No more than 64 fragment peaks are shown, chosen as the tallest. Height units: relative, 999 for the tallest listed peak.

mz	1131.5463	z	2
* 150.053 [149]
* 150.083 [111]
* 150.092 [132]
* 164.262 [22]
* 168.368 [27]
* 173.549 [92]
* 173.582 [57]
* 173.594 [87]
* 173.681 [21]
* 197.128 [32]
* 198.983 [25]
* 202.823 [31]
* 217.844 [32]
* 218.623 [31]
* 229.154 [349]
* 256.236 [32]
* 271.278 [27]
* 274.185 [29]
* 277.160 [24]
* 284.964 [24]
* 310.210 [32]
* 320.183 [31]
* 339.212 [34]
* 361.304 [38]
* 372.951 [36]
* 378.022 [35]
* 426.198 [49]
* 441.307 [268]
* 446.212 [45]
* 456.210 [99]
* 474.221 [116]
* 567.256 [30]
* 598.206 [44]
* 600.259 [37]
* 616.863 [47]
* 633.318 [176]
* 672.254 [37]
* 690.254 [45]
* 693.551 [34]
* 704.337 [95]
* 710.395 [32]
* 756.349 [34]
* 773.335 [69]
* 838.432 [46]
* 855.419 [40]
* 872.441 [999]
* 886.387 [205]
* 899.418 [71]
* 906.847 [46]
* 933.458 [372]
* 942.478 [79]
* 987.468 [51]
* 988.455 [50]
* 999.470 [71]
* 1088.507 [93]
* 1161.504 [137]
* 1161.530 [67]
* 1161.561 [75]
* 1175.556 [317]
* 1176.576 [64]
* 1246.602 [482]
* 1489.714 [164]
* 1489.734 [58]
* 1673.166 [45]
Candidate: VASDTVAEGSVASTDPAAGTQAEK (90%)
Calculated mass: 2261.0659 Da | Precursor error: +5.4 ppm | Matched intensity: 41% | Neutral mass: 2261.078 Da | Order not shown by the fragments: V1-T5, V6-E8, G9-V11, P16-A18, G19-K24
Interpreted peaks:
mz,ion
456.210,b5-H2O
474.221,b5
633.318,y6
855.419,y9-NH3
872.441,y9
899.418,b10-H2O
987.468,y10
1088.507,y11
1175.556,y12
1246.602,y13
1489.714,y16

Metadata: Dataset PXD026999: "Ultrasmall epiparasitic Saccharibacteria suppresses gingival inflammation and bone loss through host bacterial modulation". Material from Schaalia odontolytica was analysed. The study asks how association with the ultrasmall epibiont Saccharibacteria (TM7) changes its host bacterium Schaalia odontolytica XH001 and its ability to induce periodontal inflammation. Cell wall proteomes of XH001 cultures with and without the TM7 epibiont (5 biological replicates each) were compared by nanoLC-MS/MS. Sample details: material: cell wall; medium: brain heart infusion (BHI) broth; time: 24 h growth; extract: mutanolysin-released cell wall proteins. The digesting enzyme was trypsin. Source instrument: Orbitrap Fusion.